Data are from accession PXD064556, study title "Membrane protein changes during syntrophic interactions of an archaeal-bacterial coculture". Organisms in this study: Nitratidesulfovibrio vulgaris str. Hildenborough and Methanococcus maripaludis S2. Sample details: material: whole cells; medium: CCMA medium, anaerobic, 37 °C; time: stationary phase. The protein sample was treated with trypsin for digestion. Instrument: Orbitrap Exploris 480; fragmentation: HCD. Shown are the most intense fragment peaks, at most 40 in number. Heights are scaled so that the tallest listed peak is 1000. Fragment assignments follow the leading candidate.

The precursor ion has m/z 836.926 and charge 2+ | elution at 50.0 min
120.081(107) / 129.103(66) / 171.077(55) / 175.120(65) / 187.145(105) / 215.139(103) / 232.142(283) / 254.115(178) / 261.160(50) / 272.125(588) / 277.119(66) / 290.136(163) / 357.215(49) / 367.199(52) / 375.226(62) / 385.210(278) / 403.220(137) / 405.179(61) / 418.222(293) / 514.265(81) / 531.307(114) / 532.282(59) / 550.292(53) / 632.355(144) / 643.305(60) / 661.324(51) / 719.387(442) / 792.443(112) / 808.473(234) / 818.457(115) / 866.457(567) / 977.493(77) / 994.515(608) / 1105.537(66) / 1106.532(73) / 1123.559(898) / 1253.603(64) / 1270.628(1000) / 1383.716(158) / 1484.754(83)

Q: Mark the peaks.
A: 120.081 is immonium F; 171.077 is b2-H2O; 175.120 is y1; 187.145 is internal TL-CO; 215.139 is internal TL; 232.142 is y2; 261.160 is internal LF; 272.125 is b3-H2O; 277.119 is internal FE; 290.136 is b3; 375.226 is a4; 385.210 is b4-H2O; 403.220 is b4; 405.179 is internal FEQ; 418.222 is y3; 531.307 is y4; 532.282 is b5-H2O; 550.292 is b5; 632.355 is y5; 661.324 is b6-H2O; 719.387 is y6; 866.457 is y7; 977.493 is y8-NH3; 994.515 is y8; 1106.532 is y9-NH3; 1123.559 is y9; 1253.603 is y10-NH3; 1270.628 is y10; 1383.716 is y11; 1484.754 is y12

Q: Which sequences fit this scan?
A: STTLFEQFSTLWGR
Conf.: confident, 99%

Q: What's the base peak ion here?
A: That's y10 at m/z 1270.628, in other words the last 10 residues (FEQFSTLWGR), charge 1+.

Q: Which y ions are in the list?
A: y1, y2, y3, y4, y5, y6, y7, y8, y9, y10, y11 and y12.